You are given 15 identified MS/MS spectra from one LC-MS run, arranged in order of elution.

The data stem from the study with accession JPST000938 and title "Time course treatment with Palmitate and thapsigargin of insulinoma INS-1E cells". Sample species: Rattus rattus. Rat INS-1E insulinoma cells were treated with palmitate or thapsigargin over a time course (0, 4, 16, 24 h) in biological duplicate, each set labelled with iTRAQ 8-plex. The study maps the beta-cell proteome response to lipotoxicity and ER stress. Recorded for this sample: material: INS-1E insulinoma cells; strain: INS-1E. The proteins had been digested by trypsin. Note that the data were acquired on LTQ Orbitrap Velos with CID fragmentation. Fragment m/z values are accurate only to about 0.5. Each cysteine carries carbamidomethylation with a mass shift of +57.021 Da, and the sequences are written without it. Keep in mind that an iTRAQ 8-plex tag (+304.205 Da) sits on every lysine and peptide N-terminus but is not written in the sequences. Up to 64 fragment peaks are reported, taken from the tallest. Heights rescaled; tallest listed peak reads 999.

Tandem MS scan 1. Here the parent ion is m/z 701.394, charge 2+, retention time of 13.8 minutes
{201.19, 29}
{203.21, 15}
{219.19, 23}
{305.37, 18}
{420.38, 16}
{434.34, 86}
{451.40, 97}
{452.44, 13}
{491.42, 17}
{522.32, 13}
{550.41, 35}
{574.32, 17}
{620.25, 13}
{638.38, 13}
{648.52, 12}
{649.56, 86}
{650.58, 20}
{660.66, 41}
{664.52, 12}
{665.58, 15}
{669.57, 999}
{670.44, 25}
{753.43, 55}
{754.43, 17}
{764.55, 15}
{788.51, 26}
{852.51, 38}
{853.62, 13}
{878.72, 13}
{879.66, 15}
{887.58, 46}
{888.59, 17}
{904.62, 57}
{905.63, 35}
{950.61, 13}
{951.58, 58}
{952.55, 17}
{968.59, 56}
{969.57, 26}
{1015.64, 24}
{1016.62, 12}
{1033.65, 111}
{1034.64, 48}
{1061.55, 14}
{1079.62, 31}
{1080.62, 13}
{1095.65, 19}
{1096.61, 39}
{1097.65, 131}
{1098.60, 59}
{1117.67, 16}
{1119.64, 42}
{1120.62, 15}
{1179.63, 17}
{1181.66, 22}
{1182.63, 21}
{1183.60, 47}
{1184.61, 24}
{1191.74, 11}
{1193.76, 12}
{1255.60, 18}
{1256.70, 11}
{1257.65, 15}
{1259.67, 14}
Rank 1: EGM[Oxidation]DVVK (90%)
Elemental formula: C46[13C]14H104N14[15N]2O19S; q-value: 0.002
Annotated peaks:
b1 434.34
y1 451.40
y1 iso1 452.44
y2 550.41
y3 649.56
y3 iso1 650.58
b4 753.43
b4 iso1 754.43
b5 852.51
b5 iso1 853.62
y6 968.59
y6 iso1 969.57

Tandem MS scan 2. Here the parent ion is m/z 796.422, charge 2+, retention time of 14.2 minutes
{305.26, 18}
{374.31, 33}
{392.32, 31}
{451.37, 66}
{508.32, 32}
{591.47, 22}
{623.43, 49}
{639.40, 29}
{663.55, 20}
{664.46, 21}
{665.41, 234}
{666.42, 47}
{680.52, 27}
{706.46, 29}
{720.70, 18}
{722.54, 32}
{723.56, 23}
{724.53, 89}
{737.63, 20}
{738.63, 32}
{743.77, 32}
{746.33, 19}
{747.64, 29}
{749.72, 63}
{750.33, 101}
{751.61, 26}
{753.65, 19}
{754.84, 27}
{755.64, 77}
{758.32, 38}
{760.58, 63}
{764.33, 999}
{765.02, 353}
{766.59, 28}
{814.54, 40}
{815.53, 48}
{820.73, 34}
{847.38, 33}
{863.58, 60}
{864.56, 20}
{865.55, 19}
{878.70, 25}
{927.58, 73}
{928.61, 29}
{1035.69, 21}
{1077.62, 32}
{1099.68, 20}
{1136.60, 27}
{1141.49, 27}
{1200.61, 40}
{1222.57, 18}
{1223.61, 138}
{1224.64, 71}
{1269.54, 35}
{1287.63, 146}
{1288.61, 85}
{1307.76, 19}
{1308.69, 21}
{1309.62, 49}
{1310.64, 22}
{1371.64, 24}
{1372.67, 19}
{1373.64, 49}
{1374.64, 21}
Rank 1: STGDISM[Oxidation]EK (90%)
Elemental formula: C52[13C]14H114N16[15N]2O24S; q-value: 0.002
Annotated peaks:
b1 392.32
y1 451.37
b4 665.41
b4 iso1 666.42
b5-H2O 760.58
y4 814.54
b6 865.55
y5 927.58
y5 iso1 928.61
b8 1141.49
y8 1200.61

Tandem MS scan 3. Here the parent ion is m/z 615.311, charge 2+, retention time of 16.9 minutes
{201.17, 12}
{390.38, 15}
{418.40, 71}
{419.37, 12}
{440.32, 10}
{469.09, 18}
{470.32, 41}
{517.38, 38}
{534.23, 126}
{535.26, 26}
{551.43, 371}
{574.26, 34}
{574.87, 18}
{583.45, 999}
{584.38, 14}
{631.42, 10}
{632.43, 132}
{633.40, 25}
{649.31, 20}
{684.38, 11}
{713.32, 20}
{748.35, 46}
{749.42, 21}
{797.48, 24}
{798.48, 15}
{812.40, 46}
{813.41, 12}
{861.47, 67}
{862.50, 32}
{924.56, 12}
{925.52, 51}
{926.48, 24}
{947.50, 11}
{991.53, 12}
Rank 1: LVDM[Oxidation]M[Oxidation]ER (90%)
Elemental formula: C43[13C]7H88N13[15N]O17S2; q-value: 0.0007
Annotated peaks:
a1 390.38
b1 418.40
b1 iso1 419.37
b2 517.38
b3 632.43
b3 iso1 633.40
y5 713.32
y6 812.40
y6 iso1 813.41
b5 926.48

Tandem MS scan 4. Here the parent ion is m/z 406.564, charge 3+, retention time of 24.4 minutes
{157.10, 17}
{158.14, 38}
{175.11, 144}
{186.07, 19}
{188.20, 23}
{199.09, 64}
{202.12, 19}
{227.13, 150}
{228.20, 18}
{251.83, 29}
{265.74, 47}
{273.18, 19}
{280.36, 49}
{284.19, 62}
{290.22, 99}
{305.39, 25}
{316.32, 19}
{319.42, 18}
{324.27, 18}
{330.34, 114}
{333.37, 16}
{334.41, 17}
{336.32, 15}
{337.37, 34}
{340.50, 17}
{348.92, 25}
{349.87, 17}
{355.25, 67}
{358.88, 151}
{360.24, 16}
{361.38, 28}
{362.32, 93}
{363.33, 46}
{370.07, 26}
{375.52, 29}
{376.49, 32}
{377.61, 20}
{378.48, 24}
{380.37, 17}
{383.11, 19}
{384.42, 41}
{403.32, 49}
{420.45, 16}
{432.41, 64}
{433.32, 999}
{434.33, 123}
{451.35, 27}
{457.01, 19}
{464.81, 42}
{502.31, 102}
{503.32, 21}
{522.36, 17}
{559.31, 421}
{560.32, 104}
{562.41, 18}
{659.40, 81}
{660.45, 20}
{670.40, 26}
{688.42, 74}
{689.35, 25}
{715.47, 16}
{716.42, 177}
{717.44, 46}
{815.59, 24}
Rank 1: GAPEGVIDR (99%)
Elemental formula: C45[13C]7H88N15[15N]O17; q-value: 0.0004
Annotated peaks:
y1-NH3 158.14
y1 175.11
y4++ 251.83
y5++ 280.36
y2 290.22
b4++ 330.34
b5++ 358.88
b1 362.32
y3 403.32
b2 433.32
b2 iso1 434.33
b7++ 464.81
y4 502.31
y4 iso1 503.32
y5 559.31
y5 iso1 560.32
b4 659.40
b4 iso1 660.45
y6-H2O 670.40
y6 688.42
y6 iso1 689.35
b5 716.42
b5 iso1 717.44
b6 815.59

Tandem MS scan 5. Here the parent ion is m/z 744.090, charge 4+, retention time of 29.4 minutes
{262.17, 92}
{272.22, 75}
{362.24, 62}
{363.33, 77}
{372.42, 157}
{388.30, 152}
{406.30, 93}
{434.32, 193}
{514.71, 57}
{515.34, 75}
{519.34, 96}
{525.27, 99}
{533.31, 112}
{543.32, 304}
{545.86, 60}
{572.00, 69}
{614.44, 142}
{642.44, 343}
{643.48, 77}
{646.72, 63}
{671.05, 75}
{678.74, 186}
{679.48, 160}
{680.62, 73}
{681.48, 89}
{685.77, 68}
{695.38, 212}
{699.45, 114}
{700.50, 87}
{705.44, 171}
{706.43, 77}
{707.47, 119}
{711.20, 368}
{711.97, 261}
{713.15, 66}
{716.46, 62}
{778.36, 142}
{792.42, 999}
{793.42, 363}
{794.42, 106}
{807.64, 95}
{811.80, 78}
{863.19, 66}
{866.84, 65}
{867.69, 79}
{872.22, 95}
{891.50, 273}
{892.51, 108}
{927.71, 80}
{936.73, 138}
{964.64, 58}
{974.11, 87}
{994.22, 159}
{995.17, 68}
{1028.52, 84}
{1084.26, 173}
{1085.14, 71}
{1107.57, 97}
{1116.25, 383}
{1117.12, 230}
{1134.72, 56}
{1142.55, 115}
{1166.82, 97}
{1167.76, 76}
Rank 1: THVTPM[Oxidation]DEEENEVNHVSGEQESR (99%)
Elemental formula: C113[13C]7H189N36[15N]O49S; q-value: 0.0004
Annotated peaks:
y2 262.17
b2++ 272.22
b4++ 372.42
b1 406.30
y9++ 514.71
a2 515.34
y4 519.34
b2-H2O 525.27
b2 543.32
y10++ 572.00
a3 614.44
b3 642.44
b3 iso1 643.48
y12++ 685.77
b15+++ 695.38
y6 705.44
y6 iso1 706.43
y20+++ 778.36
y7 792.42
y7 iso1 793.42
y14++ 807.64
b12++ 866.84
y15++ 872.22
y8 891.50
y8 iso1 892.51
y16++ 936.73
b14-H2O++ 964.64
y17++ 994.22
y9 1028.52
y19++ 1116.25
y10 1142.55
y20++ 1166.82

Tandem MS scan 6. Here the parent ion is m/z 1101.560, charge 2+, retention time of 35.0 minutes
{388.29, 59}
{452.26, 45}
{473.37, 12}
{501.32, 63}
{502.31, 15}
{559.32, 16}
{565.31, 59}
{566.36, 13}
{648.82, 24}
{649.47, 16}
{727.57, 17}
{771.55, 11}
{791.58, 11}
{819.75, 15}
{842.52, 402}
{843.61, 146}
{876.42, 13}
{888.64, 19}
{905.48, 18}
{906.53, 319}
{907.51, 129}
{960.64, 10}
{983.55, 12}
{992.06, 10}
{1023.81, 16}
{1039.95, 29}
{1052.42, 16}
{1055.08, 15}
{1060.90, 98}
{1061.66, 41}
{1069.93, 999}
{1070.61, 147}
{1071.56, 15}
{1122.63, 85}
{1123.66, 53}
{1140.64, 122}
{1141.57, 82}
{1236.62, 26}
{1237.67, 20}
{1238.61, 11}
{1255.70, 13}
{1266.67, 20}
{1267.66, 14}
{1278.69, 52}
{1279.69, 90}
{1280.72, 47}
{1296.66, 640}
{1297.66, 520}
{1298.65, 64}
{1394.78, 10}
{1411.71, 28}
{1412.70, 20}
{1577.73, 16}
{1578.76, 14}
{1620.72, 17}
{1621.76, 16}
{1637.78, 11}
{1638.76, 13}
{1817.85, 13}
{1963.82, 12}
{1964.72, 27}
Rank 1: M[Oxidation]IPEDGPAAQSPERVER (90%)
Elemental formula: C85[13C]7H152N27[15N]O32S; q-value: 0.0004
Annotated peaks:
b1 452.26
y4 559.32
b2 565.31
b2 iso1 566.36
y12++ 648.82
b5 906.53
b5 iso1 907.51
y12-H2O 1278.69
y12-NH3 1279.69
y12-NH3 iso1 1280.72
y12 1296.66
y12 iso1 1297.66
y13 1411.71
y13 iso1 1412.70

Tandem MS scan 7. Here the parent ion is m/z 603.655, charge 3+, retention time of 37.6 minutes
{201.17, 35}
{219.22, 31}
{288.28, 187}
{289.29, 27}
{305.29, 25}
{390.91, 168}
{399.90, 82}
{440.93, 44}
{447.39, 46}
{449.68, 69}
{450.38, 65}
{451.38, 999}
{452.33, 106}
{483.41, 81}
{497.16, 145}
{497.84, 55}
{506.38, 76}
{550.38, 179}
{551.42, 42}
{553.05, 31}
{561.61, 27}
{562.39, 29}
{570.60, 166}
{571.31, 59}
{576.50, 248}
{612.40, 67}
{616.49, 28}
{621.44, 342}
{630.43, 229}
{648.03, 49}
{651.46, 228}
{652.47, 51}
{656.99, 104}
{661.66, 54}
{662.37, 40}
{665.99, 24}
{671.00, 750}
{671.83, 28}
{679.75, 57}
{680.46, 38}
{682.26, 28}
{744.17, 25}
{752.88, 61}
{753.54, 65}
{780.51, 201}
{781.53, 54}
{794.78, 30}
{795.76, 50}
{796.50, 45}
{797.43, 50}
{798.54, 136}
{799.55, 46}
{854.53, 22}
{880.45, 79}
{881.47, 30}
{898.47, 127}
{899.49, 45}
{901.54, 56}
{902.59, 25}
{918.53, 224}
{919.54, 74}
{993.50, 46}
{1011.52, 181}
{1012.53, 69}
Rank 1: TM[Oxidation]EDTLM[Oxidation]TVK (99%)
Elemental formula: C62[13C]14H133N17[15N]2O26S2; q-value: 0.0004
Annotated peaks:
y4++ 399.90
y1 451.38
y1 iso1 452.33
y2 550.38
y2 iso1 551.42
b8-H2O++ 621.44
b8++ 630.43
y3 651.46
y3 iso1 652.47
b9-H2O++ 671.00
b3 682.26
y4-H2O 780.51
b4 797.43
y4 798.54
y4 iso1 799.55
b5-H2O 880.45
b5-H2O iso1 881.47
b5 898.47
b5 iso1 899.49
b6-H2O 993.50
b6 1011.52

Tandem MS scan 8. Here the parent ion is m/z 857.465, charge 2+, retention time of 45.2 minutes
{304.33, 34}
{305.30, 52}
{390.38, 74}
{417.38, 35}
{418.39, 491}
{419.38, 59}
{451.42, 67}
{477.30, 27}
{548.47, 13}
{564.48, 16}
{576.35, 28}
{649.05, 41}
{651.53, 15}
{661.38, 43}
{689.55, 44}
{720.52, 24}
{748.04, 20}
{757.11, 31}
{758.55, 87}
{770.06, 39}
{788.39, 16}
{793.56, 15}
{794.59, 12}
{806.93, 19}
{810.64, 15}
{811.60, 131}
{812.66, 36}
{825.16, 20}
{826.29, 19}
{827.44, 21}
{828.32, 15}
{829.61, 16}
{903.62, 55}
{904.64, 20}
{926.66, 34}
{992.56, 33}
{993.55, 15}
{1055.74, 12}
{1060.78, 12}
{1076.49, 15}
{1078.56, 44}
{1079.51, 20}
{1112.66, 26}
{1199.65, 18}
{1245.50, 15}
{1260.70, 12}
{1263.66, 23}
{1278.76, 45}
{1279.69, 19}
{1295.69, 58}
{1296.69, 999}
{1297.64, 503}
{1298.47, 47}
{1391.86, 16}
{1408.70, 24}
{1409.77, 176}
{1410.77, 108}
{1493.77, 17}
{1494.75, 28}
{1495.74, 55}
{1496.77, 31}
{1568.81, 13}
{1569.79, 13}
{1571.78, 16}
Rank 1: IPSGEDCSLK (99%)
Elemental formula: C59[13C]14H124N18[15N]2O24S; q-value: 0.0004
Annotated peaks:
a1 390.38
b1 418.39
b1 iso1 419.38
y1 451.42
y2 564.48
y9++ 649.05
y3 651.53
y4 811.60
y4 iso1 812.66
b6 903.62
b6 iso1 904.64
y5 926.66
y7 1112.66
b9 1263.66
y9-H2O 1278.76
y9 1296.69
y9 iso1 1297.64

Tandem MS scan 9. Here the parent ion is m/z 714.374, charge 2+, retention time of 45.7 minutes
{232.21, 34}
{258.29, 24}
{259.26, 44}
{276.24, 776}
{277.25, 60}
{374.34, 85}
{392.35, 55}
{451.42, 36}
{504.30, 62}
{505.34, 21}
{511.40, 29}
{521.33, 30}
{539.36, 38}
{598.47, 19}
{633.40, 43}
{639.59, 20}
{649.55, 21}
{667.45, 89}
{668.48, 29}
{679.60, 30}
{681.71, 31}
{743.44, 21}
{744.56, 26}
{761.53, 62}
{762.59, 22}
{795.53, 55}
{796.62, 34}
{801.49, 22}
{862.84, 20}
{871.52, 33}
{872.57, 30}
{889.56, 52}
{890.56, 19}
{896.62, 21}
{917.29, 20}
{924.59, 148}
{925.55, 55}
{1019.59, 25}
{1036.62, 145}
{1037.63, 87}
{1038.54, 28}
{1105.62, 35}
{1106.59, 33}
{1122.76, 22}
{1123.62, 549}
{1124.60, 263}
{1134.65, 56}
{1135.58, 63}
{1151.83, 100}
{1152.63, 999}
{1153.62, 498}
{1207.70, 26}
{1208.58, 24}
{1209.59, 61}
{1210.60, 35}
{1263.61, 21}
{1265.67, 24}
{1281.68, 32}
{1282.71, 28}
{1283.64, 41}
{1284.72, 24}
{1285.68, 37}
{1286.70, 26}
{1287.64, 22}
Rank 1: SFQQELDTR (99%)
Elemental formula: C54[13C]7H98N17[15N]O21; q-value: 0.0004
Annotated peaks:
y2-H2O 258.29
y2-NH3 259.26
y2 276.24
y3-NH3 374.34
b1 392.35
y4 504.30
y4 iso1 505.34
a2 511.40
b2-H2O 521.33
b2 539.36
y5 633.40
a3 639.59
b3-H2O 649.55
b3 667.45
b3 iso1 668.48
y6-H2O 743.44
y6 761.53
y6 iso1 762.59
b4 795.53
b4 iso1 796.62
y7-H2O 871.52
y7 889.56
y7 iso1 890.56
b5 924.59
b5 iso1 925.55
y8 1036.62
b6 1037.63
b6 iso1 1038.54
b7-H2O 1134.65
b7-NH3 1135.58
b7 1152.63
b7 iso1 1153.62

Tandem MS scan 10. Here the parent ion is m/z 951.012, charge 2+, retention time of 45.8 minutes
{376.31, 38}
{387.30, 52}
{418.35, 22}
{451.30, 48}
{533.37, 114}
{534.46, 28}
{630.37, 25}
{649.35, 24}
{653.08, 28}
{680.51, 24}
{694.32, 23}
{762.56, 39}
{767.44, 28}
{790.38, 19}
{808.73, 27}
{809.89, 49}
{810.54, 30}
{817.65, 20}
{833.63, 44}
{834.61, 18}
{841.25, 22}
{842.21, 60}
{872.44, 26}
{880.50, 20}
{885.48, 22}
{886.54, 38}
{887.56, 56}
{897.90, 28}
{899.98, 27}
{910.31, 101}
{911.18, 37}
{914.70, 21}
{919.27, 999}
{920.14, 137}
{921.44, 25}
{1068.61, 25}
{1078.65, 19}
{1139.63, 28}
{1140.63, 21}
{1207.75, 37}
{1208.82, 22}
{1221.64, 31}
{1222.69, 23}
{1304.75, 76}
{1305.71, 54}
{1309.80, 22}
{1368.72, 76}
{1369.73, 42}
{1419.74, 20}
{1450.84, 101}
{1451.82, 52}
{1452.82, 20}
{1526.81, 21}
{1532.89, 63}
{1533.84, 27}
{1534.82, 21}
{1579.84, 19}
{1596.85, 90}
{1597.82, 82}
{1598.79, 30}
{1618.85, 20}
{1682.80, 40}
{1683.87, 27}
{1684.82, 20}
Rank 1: ASEGIALCDTQK (90%)
Elemental formula: C66[13C]14H137N21[15N]2O27S; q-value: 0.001
Annotated peaks:
b1 376.31
y1 451.30
b4 649.35
y3 680.51
b5 762.56
b6 833.63
b6 iso1 834.61
y6 1068.61
a8 1078.65
y7 1139.63
y7 iso1 1140.63
b9 1221.64
b9 iso1 1222.69
b10-H2O 1304.75
b10-H2O iso1 1305.71
y9 1309.80
b11 1450.84
b11 iso1 1451.82

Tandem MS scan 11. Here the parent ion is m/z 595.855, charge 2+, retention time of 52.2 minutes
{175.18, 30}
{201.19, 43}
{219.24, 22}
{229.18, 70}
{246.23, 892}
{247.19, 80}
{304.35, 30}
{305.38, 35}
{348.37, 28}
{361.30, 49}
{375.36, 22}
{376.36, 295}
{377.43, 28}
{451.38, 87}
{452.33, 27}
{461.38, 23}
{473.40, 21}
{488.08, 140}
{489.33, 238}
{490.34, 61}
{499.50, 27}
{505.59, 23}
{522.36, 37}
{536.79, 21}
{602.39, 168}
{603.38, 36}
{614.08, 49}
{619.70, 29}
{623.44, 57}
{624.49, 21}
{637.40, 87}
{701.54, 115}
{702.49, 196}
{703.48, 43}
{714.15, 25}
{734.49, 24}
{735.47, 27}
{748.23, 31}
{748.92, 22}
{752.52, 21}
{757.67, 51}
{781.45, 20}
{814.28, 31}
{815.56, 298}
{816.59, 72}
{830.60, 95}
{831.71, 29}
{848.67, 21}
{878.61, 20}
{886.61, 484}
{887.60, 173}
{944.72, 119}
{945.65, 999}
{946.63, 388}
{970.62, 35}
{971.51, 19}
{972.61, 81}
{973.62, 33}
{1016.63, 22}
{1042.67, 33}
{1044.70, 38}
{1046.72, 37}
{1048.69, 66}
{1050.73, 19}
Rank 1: ALLVEDAR (99%)
Elemental formula: C45[13C]7H91N14[15N]O16; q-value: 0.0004
Annotated peaks:
y1 175.18
y2-NH3 229.18
y2 246.23
a1 348.37
y3 361.30
b1 376.36
b1 iso1 377.43
a2 461.38
b2 489.33
b3 602.39
b3 iso1 603.38
b4 701.54
y6 702.49
y6 iso1 703.48
y7 815.56
y7 iso1 816.59
b5 830.60
b5 iso1 831.71
b6 945.65
b6 iso1 946.63
b7 1016.63

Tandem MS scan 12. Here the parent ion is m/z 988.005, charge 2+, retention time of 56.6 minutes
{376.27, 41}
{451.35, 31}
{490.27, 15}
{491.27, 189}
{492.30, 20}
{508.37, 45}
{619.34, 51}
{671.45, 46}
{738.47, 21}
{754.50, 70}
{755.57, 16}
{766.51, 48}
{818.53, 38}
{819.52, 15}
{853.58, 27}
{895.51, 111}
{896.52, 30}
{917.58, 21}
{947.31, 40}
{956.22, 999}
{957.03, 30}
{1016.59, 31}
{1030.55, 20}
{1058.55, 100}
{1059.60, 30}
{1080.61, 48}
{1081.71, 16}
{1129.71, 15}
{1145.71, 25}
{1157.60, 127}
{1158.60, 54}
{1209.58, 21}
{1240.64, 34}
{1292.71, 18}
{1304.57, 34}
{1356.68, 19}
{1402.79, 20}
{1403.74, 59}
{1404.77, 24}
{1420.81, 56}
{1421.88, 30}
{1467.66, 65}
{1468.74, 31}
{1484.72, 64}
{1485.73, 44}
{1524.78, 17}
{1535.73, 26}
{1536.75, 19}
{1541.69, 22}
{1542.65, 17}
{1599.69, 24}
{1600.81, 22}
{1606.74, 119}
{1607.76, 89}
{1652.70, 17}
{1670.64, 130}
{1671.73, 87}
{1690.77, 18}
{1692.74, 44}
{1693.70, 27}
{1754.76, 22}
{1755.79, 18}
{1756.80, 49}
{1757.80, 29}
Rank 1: ADQFEYVM[Oxidation]YGK (99%)
Elemental formula: C76[13C]14H135N19[15N]2O26S; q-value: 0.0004
Annotated peaks:
b1 376.27
y1 451.35
b2 491.27
b2 iso1 492.30
y2 508.37
b3 619.34
y3 671.45
a4 738.47
b4 766.51
y4 818.53
y4 iso1 819.52
b5 895.51
b5 iso1 896.52
y5 917.58
a6 1030.55
b6 1058.55
b6 iso1 1059.60
y6 1080.61
y6 iso1 1081.71
b7 1157.60
b7 iso1 1158.60
y7 1209.58
b8 1304.57
y8 1356.68
b9 1467.66
b9 iso1 1468.74
y9 1484.72
y9 iso1 1485.73
b10 1524.78
y10 1599.69
y10 iso1 1600.81

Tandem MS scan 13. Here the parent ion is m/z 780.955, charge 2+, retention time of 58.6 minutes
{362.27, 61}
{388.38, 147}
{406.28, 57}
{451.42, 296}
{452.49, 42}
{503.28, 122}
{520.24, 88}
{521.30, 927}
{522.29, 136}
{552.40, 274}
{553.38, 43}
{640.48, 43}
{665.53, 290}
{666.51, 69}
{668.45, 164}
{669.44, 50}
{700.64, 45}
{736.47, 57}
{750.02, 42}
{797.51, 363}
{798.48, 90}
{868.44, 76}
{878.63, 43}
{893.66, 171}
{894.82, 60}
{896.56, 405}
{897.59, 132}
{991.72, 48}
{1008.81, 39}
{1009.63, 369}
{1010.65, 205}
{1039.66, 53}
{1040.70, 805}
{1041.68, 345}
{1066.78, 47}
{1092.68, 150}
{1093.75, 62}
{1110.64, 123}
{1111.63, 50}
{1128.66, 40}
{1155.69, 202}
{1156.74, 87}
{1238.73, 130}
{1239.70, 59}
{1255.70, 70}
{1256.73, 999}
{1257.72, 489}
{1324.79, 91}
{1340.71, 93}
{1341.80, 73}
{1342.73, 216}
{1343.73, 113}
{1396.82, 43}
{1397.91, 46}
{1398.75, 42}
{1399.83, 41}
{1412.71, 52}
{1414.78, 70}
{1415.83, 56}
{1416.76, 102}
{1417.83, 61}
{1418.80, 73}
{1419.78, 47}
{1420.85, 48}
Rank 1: TDFEVLTK (99%)
Elemental formula: C57[13C]14H117N15[15N]2O21; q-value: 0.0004
Annotated peaks:
b1 406.28
y1 451.42
y1 iso1 452.49
b2-H2O 503.28
b2 521.30
b2 iso1 522.29
y2 552.40
y2 iso1 553.38
a3 640.48
y3 665.53
y3 iso1 666.51
b3 668.45
b3 iso1 669.44
b4 797.51
b4 iso1 798.48
b5-H2O 878.63
y5 893.66
y5 iso1 894.82
b5 896.56
b5 iso1 897.59
b6-H2O 991.72
b6 1009.63
b6 iso1 1010.65
y6 1040.70
y6 iso1 1041.68
b7-H2O 1092.68
b7-H2O iso1 1093.75
b7 1110.64
b7 iso1 1111.63
y7 1155.69
y7 iso1 1156.74

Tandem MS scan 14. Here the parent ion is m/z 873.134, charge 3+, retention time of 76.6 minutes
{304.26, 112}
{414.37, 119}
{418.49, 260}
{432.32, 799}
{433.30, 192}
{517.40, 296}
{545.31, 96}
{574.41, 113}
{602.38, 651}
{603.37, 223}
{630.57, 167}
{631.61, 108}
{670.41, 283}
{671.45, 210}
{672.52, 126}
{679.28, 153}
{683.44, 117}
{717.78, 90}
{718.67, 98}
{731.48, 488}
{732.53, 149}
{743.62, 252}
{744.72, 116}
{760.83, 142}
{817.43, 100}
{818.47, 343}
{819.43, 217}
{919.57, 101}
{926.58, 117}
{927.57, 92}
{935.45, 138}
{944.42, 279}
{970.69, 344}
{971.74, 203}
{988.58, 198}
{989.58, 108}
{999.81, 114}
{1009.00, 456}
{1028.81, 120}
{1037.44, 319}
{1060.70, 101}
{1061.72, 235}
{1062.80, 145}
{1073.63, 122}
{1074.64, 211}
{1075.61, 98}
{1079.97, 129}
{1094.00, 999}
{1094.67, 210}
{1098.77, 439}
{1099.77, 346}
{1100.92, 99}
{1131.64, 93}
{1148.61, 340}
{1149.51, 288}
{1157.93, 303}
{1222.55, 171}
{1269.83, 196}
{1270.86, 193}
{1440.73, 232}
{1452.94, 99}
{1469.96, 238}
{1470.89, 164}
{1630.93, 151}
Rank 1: LVLLNLQGNSLCQEEGIQER (99%)
Elemental formula: C104[13C]7H189N32[15N]O37S; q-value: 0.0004
Annotated peaks:
y2 304.26
y3-H2O 414.37
b1 418.49
y3 432.32
y3 iso1 433.30
b2 517.40
y4 545.31
y5 602.38
y5 iso1 603.37
b3 630.57
b10++ 679.28
y6 731.48
y6 iso1 732.53
b4 743.62
b4 iso1 744.72
y13++ 760.83
b14++ 944.42
b6 970.69
b6 iso1 971.74
y8 988.58
y8 iso1 989.58
b15-H2O++ 999.81
b15++ 1009.00
b16++ 1037.44
b17++ 1094.00
b7 1098.77
b7 iso1 1099.77
y9-NH3 1131.64
y9 1148.61
y9 iso1 1149.51
b18++ 1157.93
b19++ 1222.55
b9 1269.83
b9 iso1 1270.86
b11-NH3 1452.94
b11 1469.96
b11 iso1 1470.89

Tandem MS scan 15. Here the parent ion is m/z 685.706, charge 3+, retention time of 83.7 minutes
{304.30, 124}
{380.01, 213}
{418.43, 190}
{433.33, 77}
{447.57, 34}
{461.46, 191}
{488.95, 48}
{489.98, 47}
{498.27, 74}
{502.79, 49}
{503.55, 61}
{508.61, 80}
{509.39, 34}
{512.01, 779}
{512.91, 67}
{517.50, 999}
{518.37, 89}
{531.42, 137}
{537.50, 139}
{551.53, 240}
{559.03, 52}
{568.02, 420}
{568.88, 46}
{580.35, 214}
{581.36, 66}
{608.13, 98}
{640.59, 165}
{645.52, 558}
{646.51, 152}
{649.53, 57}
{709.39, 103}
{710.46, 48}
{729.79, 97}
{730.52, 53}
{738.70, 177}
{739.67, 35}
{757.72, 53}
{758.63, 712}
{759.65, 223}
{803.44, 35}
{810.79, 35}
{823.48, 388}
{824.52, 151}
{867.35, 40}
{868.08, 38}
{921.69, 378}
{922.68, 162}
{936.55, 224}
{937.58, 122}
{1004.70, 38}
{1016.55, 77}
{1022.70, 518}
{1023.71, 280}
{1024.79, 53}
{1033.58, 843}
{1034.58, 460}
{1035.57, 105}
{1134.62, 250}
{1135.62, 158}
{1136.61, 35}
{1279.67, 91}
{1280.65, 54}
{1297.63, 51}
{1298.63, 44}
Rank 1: ILNLYTPLNEFEER (99%)
Elemental formula: C87[13C]7H147N22[15N]O28; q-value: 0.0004
Annotated peaks:
y2 304.30
b4++ 380.01
b1 418.43
y3 433.33
b5++ 461.46
a2 503.55
b6++ 512.01
y8++ 517.50
b2 531.42
b7-H2O++ 551.53
y9-H2O++ 559.03
y9++ 568.02
y4 580.35
y4 iso1 581.36
b8-H2O++ 608.13
y10-H2O++ 640.59
b3 645.52
b3 iso1 646.51
y10++ 649.53
y5 709.39
y5 iso1 710.46
b10-H2O++ 729.79
b10++ 738.70
b4 758.63
b4 iso1 759.65
y6 823.48
y6 iso1 824.52
b5 921.69
b5 iso1 922.68
y7 936.55
y7 iso1 937.58
b6-H2O 1004.70
y8-NH3 1016.55
b6 1022.70
b6 iso1 1023.71
y8 1033.58
y8 iso1 1034.58
y9 1134.62
y9 iso1 1135.62
y10-H2O 1279.67
y10 1297.63
y10 iso1 1298.63